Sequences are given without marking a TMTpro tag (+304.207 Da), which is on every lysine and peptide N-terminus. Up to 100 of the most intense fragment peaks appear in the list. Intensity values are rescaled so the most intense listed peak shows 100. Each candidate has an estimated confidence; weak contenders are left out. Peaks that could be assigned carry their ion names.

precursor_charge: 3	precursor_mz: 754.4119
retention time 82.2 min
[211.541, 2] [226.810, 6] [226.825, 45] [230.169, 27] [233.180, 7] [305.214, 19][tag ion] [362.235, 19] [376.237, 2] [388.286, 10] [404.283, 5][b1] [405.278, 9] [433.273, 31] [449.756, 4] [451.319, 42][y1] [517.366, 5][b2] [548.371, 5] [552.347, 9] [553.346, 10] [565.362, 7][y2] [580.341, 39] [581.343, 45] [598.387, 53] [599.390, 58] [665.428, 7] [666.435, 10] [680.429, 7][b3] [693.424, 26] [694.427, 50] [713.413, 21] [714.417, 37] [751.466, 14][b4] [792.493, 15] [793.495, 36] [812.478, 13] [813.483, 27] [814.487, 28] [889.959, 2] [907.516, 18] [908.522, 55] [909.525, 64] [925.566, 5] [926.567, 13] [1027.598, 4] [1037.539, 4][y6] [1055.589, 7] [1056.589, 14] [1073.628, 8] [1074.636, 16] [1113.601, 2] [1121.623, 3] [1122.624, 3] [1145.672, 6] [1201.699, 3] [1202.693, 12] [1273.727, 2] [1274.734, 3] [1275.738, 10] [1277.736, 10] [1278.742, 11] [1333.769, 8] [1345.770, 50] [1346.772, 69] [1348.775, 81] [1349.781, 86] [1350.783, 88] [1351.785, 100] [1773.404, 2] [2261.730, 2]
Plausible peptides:
- VLYAM[Oxidation]NVLGNDWNK | 90%
Mods: oxidation on M5; Formula: C90[13C]14H163N21[15N]4O28S; Intensity explained: 7%; Bonds covered: 7 of 13; Precursor neutral mass: 2260.214 Da
Looks chimeric with: GAFIVDFK, charge 2, m/z 752.95; its peaks: 433.273 is b2, 580.341 is b3, 598.387 is y2, 693.424 is b4, 713.413 is y3, 792.493 is b5, 812.478 is y4, 907.516 is b6, 925.566 is y5

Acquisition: The digest was prepared with trypsin. The data come from Orbitrap Fusion Lumos.